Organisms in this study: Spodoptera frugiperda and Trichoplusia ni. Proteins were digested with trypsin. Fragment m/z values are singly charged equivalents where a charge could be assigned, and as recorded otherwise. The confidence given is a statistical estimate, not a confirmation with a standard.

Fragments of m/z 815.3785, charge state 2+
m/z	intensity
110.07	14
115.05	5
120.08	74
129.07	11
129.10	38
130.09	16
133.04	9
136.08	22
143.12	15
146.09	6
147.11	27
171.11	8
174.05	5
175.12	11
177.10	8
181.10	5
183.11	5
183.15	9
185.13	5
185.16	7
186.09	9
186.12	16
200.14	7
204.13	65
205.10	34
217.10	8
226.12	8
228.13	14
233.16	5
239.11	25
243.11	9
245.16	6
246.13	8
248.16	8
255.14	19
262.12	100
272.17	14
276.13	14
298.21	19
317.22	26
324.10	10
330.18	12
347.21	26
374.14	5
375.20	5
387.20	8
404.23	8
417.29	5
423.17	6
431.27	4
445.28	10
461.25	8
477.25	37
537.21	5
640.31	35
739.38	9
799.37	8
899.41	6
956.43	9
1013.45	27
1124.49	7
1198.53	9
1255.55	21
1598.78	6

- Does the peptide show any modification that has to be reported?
  Yes. Reportable: carbamidomethylation on C10 and carbamidomethylation on C13.

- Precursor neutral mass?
  It comes to 1628.742 Da, via (m/z − 1.00728) × 2.

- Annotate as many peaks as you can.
    147.11 y1 +K
  204.13 y2 +G
  317.22 y3 +I
  477.25 y4 +C(+57.02)
  640.31 y5 +Y
  739.38 y6 +V
  899.41 y7 +C(+57.02)
  956.43 y8 +G
  1013.45 y9 +G
  1198.53 y11 +GQ
  1255.55 y12 +G
  205.10 b2 +FG
  262.12 b3 +G
  375.20 b4 +L
  129.10 y1-H2O
  130.09 y1-NH3
  186.12 y2-H2O
  1124.49 y10-NH3
  177.10 a2
  347.21 a4
  115.05 int(GG)
  143.12 int(GL-CO)
  171.11 int(GL)
  186.09 int(GQ)
  228.13 int(GGL)
  243.11 int(GGQ)
  324.10 int(YC(+57.02))
  423.17 int(C(+57.02)VY)
  120.08 immonium F
  133.04 immonium C(cam)
  136.08 immonium Y

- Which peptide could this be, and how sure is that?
  FGGLGGQGGC(+57.02)VYC(+57.02)IGK (prob. 99%)

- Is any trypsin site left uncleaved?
  It has none.

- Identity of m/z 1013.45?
  m/z 1013.45: y9, the last 9 residues (GGCVYCIGK), charge 1+.

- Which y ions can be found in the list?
  y1, y2, y3, y4, y5, y6, y7, y8, y9, y11 and y12.